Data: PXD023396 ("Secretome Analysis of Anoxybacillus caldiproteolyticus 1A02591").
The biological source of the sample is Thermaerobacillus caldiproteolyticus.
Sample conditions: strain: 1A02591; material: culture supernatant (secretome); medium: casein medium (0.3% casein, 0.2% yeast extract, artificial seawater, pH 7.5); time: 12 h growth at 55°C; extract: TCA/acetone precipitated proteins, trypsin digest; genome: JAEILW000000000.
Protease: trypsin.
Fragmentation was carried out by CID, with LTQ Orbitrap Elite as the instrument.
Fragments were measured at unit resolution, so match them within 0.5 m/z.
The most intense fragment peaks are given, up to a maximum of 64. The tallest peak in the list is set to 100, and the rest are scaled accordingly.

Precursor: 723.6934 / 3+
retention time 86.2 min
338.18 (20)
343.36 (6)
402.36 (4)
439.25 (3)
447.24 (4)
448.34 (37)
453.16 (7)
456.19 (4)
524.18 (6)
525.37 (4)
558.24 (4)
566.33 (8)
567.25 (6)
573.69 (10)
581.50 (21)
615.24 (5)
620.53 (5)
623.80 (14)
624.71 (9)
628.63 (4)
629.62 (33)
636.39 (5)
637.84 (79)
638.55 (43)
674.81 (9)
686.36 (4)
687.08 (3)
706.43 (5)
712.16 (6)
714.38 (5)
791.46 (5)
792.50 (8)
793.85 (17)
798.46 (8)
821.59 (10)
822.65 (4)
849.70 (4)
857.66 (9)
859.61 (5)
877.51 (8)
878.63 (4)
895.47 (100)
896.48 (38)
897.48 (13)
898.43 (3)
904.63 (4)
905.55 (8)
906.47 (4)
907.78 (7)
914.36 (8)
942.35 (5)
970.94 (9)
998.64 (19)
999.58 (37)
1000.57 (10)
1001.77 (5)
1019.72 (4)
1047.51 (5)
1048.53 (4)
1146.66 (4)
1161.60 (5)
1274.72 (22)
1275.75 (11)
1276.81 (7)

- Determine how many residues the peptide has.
  Length: 18 residues.

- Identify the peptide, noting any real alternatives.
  {"NDLLEHVPENLPTMLDYR": 0.99}

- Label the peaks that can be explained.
  338.18 = y2; 453.16 = y3; 566.33 = y4; 798.46 = y6; 895.47 = y7; 448.34 = y7(2+); 674.81 = y11(2+); 857.66 = y14(2+); 914.36 = y15(2+); 970.94 = y16(2+); 343.36 = b3; 456.19 = b4; 821.59 = b7; 1047.51 = b9; 1161.60 = b10; 581.50 = b10(2+); 1274.72 = b11; 637.84 = b11(2+); 686.36 = b12(2+); 877.51 = y7-H2O; 793.85 = b14-H2O(2+) or b14-NH3(2+); 822.65 = b7 M+1; 878.63 = y7-H2O M+1; 896.48 = y7 M+1; 1048.53 = b9 M+1; 1275.75 = b11 M+1

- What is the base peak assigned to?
  The ion y7 gives the peak at m/z 895.47; it corresponds to the last 7 residues (PTMLDYR), charge 1+.

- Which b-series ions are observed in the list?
  b3, b4, b7, b9, b10, b11 and b12.